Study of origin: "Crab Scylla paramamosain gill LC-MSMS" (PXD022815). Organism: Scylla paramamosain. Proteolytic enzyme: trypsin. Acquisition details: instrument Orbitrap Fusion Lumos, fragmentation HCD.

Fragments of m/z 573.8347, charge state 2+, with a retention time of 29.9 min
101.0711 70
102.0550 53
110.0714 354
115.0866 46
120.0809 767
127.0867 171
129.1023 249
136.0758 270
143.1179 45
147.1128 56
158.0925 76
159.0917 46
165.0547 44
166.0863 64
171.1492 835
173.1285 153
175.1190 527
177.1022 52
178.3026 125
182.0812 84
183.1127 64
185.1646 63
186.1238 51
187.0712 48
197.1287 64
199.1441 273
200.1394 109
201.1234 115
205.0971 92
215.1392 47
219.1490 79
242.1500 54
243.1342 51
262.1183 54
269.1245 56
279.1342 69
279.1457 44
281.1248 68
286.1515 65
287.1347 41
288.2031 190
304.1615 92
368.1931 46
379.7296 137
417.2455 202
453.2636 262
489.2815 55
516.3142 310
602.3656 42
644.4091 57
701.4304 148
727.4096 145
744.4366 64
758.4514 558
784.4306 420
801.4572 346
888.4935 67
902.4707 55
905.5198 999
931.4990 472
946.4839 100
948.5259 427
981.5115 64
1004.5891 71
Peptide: no reliable match
Neutral mass: 1145.655 Da